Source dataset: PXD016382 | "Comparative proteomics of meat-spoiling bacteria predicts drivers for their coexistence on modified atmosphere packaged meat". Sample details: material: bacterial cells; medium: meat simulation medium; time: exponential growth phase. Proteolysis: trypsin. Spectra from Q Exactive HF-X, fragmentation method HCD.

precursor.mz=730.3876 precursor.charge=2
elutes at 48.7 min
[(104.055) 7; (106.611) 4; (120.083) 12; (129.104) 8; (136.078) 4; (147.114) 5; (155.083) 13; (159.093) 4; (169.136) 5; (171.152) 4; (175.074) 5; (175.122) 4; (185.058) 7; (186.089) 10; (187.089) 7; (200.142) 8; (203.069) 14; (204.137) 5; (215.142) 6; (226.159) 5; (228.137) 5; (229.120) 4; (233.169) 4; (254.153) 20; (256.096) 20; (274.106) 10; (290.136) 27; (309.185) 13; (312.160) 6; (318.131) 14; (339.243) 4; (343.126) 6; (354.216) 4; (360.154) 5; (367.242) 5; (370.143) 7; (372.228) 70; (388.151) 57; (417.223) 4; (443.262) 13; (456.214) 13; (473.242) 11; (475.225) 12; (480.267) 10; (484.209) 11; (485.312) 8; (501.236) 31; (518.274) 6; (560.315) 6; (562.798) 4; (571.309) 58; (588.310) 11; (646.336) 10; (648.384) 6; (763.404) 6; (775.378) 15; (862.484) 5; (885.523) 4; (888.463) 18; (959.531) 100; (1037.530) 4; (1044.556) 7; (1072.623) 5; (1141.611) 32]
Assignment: DSANIPVDYLPAGK (confidence 0.99)
Chemical formula: C65H102N16O22
Mass error: +17.2 ppm
Share of listed intensity explained: 56%
Bond coverage: 11 of 13
Residues the ladder does not order: D1-S2, P11-A12
What each peak is:
[(104.055) 7 n/a; (106.611) 4 n/a; (120.083) 12 n/a; (129.104) 8 y1-H2O; (136.078) 4 imm(Y); (147.114) 5 y1; (155.083) 13 n/a; (159.093) 4 n/a; (169.136) 5 n/a; (171.152) 4 n/a; (175.074) 5 a2; (175.122) 4 n/a; (185.058) 7 b2-H2O; (186.089) 10 internal AN; (187.089) 7 n/a; (200.142) 8 internal NI-CO; (203.069) 14 b2; (204.137) 5 y2; (215.142) 6 n/a; (226.159) 5 n/a; (228.137) 5 internal NI; (229.120) 4 n/a; (233.169) 4 n/a; (254.153) 20 n/a; (256.096) 20 b3-H2O; (274.106) 10 b3; (290.136) 27 n/a; (309.185) 13 n/a; (312.160) 6 internal PVD; (318.131) 14 n/a; (339.243) 4 n/a; (343.126) 6 n/a; (354.216) 4 y4-H2O; (360.154) 5 a4; (367.242) 5 n/a; (370.143) 7 b4-H2O; (372.228) 70 y4; (388.151) 57 b4; (417.223) 4 n/a; (443.262) 13 n/a; (456.214) 13 n/a; (473.242) 11 a5; (475.225) 12 internal PVDY; (480.267) 10 y9++; (484.209) 11 b5-NH3; (485.312) 8 y5; (501.236) 31 b5; (518.274) 6 n/a; (560.315) 6 n/a; (562.798) 4 n/a; (571.309) 58 n/a; (588.310) 11 internal PVDYL; (646.336) 10 n/a; (648.384) 6 y6; (763.404) 6 y7; (775.378) 15 n/a; (862.484) 5 y8; (885.523) 4 n/a; (888.463) 18 n/a; (959.531) 100 y9; (1037.530) 4 n/a; (1044.556) 7 n/a; (1072.623) 5 y10; (1141.611) 32 n/a]
Probably mixed in: MWPGVIEQTANGR/2 at m/z 729.87, with 175.122 (y1) | 318.131 (b2) | 417.223 (y4) | 518.274 (y5) | 646.336 (y6) | 775.378 (y7) | 888.463 (y8) | 1044.556 (y10) | 1141.611 (y11)